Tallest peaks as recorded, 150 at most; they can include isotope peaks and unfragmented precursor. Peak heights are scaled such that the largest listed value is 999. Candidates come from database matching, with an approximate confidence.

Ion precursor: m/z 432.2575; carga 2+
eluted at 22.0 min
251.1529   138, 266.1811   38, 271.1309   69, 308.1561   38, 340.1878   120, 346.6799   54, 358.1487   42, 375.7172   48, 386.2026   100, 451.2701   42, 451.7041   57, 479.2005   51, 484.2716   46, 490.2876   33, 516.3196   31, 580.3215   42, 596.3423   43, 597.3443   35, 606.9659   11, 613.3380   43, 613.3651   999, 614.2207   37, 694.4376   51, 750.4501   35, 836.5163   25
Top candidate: LHLPLDR
Confidence: 0.65
Next best: something unlisted, probability 0.35
What each peak is: {"251.1529": "b2", "375.7172": "y6++", "386.2026": "y3-NH3", "596.3423": "y5-NH3", "597.3443": "y5-NH3 13C", "613.3651": "y5"}

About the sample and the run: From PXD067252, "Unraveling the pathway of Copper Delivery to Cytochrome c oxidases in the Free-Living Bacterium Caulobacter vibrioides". Species sampled: Caulobacter vibrioides NA1000. The sample: strain: NA1000; material: whole cells. The enzyme used for digestion was trypsin. For these measurements the instrument was timsTOF Pro.